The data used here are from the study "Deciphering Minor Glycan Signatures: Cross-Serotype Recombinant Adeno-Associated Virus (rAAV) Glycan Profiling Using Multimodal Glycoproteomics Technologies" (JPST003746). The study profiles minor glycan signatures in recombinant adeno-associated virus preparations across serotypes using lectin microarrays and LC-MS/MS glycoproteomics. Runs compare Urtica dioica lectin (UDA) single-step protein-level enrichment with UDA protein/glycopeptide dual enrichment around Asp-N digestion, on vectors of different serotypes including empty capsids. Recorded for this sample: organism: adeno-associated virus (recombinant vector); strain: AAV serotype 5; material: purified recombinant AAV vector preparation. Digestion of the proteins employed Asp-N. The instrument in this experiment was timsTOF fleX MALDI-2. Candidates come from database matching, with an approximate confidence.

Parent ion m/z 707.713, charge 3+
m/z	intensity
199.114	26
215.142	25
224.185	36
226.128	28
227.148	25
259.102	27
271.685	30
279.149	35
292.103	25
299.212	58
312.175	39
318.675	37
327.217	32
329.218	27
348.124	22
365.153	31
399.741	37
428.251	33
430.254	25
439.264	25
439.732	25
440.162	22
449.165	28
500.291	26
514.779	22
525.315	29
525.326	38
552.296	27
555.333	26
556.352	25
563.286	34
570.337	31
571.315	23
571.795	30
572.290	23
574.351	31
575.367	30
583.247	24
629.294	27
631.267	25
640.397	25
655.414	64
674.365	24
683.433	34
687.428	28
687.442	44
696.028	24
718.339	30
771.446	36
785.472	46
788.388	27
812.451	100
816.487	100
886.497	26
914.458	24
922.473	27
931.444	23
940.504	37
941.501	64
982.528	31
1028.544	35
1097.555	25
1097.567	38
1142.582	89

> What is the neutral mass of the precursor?
Applying (m/z − 1.00728) × 3 yields 2120.117 Da.

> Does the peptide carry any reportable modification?
No, nothing to report.

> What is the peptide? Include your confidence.
DKVRALEESNYELEGKIK, probability 99%

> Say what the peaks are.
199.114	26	unassigned
215.142	25	unassigned
224.185	36	unassigned
226.128	28	unassigned
227.148	25	unassigned
259.102	27	unassigned
271.685	30	unassigned
279.149	35	unassigned
292.103	25	unassigned
299.212	58	unassigned
312.175	39	unassigned
318.675	37	unassigned
327.217	32	internal VRA
329.218	27	unassigned
348.124	22	unassigned
365.153	31	unassigned
399.741	37	y7-18^2
428.251	33	internal LEGK
430.254	25	unassigned
439.264	25	unassigned
439.732	25	unassigned
440.162	22	unassigned
449.165	28	unassigned
500.291	26	unassigned
514.779	22	b9^2
525.315	29	unassigned
525.326	38	unassigned
552.296	27	unassigned
555.333	26	unassigned
556.352	25	y5-18
563.286	34	b10-17^2
570.337	31	b5
571.315	23	unassigned
571.795	30	b10^2
572.290	23	unassigned
574.351	31	y5
575.367	30	unassigned
583.247	24	unassigned
629.294	27	unassigned
631.267	25	unassigned
640.397	25	unassigned
655.414	64	unassigned
674.365	24	unassigned
683.433	34	b6
687.428	28	unassigned
687.442	44	y6
696.028	24	unassigned
718.339	30	unassigned
771.446	36	unassigned
785.472	46	unassigned
788.388	27	unassigned
812.451	100	b7
816.487	100	y7
886.497	26	unassigned
914.458	24	unassigned
922.473	27	b16-18^2
931.444	23	unassigned
940.504	37	unassigned
941.501	64	b8
982.528	31	unassigned
1028.544	35	b9
1097.555	25	unassigned
1097.567	38	unassigned
1142.582	89	b10

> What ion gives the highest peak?
The peak at m/z 816.487 comes from y7, that is, the last 7 residues (ELEGKIK), charge 1+.